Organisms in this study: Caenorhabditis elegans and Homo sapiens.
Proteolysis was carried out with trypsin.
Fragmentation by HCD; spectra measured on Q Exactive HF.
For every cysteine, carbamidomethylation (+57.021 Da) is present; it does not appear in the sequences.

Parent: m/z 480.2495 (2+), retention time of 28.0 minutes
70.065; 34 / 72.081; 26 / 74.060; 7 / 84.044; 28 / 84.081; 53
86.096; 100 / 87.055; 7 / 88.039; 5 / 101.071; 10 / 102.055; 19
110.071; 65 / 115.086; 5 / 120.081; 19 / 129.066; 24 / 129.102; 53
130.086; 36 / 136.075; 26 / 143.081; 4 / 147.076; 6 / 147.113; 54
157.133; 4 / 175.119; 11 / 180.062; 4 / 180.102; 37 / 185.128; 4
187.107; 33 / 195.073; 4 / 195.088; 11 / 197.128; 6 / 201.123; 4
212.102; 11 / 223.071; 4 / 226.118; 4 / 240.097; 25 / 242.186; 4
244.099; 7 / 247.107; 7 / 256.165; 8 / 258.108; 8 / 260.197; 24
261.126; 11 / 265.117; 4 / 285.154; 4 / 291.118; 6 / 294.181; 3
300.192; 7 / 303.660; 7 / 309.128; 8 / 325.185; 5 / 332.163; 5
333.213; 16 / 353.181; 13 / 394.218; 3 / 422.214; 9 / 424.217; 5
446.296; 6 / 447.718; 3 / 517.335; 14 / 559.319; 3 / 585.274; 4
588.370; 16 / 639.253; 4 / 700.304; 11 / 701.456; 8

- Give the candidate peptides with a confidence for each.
    HGNLYDLK (0.98)

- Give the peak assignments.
  immonium K-NH3 = 84.081 | immonium L/I = 86.096 | immonium N = 87.055 | immonium D = 88.039 | immonium H = 110.071 | y1-H2O = 129.102 | y1-NH3 = 130.086 | immonium Y = 136.075 | y1 = 147.113 | b2 = 195.088 | y2-H2O = 242.186 | y2 = 260.197 | int(GNL) = 285.154 | b3-H2O = 291.118 | b3 = 309.128 | a4 = 394.218 | b4 = 422.214 | b5 = 585.274 | b6 = 700.304

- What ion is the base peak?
  m/z 86.096 = immonium L/I; the immonium ion of leucine or isoleucine.

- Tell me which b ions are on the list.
  b2, b3, b4, b5 and b6.

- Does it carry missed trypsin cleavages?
  None.